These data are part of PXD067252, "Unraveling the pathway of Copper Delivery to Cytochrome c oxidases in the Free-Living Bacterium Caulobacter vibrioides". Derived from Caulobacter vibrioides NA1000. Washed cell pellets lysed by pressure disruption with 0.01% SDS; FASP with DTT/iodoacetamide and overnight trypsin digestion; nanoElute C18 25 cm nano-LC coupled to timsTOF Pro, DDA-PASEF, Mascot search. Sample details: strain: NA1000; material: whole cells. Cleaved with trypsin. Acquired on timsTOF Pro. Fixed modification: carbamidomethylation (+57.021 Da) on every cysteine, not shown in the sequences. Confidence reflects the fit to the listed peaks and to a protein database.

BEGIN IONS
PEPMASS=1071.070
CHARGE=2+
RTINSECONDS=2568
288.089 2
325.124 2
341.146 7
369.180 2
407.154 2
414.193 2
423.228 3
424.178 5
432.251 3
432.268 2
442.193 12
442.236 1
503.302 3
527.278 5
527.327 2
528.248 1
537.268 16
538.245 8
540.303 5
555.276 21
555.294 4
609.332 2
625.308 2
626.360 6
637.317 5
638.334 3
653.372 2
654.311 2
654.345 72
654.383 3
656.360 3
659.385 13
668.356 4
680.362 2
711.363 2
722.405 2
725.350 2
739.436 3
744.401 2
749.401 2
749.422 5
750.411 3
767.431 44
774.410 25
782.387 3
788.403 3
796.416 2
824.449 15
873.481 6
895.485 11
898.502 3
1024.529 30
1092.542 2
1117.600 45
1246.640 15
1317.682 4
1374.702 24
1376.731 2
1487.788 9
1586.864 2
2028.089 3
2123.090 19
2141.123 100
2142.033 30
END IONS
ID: NPETLVIGAEPFVN[+0.9840]GVASAVR, 98%
Mods: deamidation on N14; Calculated monoisotopic mass: 2140.1164 Da; Intensity explained: 79%; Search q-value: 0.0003; Protein: tRNA (guanine-N(7)-)-methyltransferase (trmB, B8GX04); Protein positions: 75-95; Neutral mass: 2140.125 Da; Order not fixed by the main ion series: N1-E3, P11-F12, G15-A17, S18-R21
Explained peaks: b3 341.146, b4-H2O 424.178, y4 432.251, b4 442.193, b5-H2O 537.268, b5-NH3 538.245, int. PETLV 540.303, b5 555.276, b6-NH3 637.317, b6 654.345, y7 659.385, a7 739.436, y15^2 744.401, b7-H2O 749.422, b7-NH3 750.411, b7 767.431, y8 774.410, b8 824.449, y9 873.481, b9 895.485, b10 1024.529, y11 1117.600, y12 1246.640, y13 1317.682, y14 1374.702, y15 1487.788, y16 1586.864, parent 2141.123